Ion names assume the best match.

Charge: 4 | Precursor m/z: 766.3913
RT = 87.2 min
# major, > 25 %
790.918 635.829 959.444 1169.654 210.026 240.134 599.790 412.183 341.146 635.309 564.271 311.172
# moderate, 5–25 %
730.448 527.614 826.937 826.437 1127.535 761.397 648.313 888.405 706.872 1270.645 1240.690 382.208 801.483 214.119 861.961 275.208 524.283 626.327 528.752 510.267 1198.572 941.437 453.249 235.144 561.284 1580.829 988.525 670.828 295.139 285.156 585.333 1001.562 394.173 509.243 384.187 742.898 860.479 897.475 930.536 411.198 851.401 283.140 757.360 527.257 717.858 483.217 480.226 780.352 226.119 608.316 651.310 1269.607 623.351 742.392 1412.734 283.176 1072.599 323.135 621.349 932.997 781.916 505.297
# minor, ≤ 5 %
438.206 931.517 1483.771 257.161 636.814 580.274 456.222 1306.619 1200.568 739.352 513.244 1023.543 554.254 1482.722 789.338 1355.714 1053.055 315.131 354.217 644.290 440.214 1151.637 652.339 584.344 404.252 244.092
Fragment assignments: [(275.208, "y2"), (404.252, "y3"), (505.297, "y4"), (730.448, "y6"), (801.483, "y7"), (1001.562, "y9"), (1072.599, "y10"), (1169.654, "y11"), (585.333, "y11^2"), (1240.690, "y12"), (1355.714, "y13"), (1412.734, "y14"), (706.872, "y14^2"), (1483.771, "y15"), (742.392, "y15^2"), (1580.829, "y16"), (790.918, "y16^2"), (527.614, "y16^3"), (826.437, "y17^2"), (861.961, "y18^2"), (897.475, "y19^2"), (932.997, "y20^2"), (285.156, "b4"), (456.222, "b7"), (527.257, "b8"), (626.327, "b9"), (757.360, "b10"), (888.405, "b11"), (959.444, "b12"), (1127.535, "b14"), (1198.572, "b15"), (1269.607, "b16"), (1482.722, "b19"), (1151.637, "y11-H2O"), (781.916, "y16-H2O^2"), (438.206, "b7-H2O"), (509.243, "b8-H2O"), (608.316, "b9-H2O"), (739.352, "b10-H2O"), (941.437, "b12-H2O"), (257.161, "a4"), (214.119, "int AAA"), (226.119, "int PAG"), (240.134, "int APA"), (244.092, "int AGD"), (311.172, "int APAA"), (315.131, "int AGDA"), (341.146, "int PAGD"), (382.208, "int PAAAA"), (412.183, "int PAGDA"), (440.214, "int PAAEA"), (453.249, "int PAAAAA"), (584.344, "int PKTEK"), (742.898, "y15^2 M+1"), (826.937, "y17^2 M+1")]
Possible sequences:
1) GLGGGGGAVMMAPAAAAAAPAGDAPAAEAPKTEKK (very high)
Modified residues: none
Elemental formula: C130H216N38O43S2
Bonds covered: 25 of 34
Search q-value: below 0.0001
Protein match: Ribosomal protein l7/l12-like protein (LtaPh_1401400, A0A640KCL6)
Taxon: Leishmania tarentolae

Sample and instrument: The study's record names Leishmania tarentolae and Trypanosoma cruzi cruzi. The peptides result from digestion with trypsin. Spectrometer: Q Exactive.